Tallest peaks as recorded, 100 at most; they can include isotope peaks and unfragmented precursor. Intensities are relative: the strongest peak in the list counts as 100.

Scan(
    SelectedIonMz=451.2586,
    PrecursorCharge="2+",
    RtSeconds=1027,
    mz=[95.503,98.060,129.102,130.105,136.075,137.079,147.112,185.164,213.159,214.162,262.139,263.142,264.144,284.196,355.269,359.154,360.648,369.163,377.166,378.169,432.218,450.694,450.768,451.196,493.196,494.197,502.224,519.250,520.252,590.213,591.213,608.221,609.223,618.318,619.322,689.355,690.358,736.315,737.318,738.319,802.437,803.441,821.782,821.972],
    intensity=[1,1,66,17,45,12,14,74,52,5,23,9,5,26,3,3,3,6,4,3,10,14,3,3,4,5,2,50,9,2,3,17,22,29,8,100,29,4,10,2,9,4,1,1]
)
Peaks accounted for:
432.218 y4
519.250 y5 +S
618.318 y6 +V
689.355 y7 +A
802.437 y8 +L
213.159 b2 +VL
284.196 b3 +A
502.224 y5-17
185.164 a2
214.162 b2 13C
520.252 y5 13C
619.322 y6 13C
690.358 y7 13C
803.441 y8 13C
Peptide call: VLAVSGAER, 99%
PTMs: none; Formula: C38H68N12O13; Monoisotopic mass: 900.5029 Da; Precursor mass error: -0.3 ppm; Cleavages seen: 5 of 8; Precursor neutral mass: 900.503 Da; Residues whose order the peaks leave open: G6-R9

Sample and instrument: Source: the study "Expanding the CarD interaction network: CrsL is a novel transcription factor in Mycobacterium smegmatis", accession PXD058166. Sample species: Mycolicibacterium smegmatis. Protease used: trypsin. The measurements used Orbitrap Fusion Lumos as the mass spectrometer and HCD for fragmentation.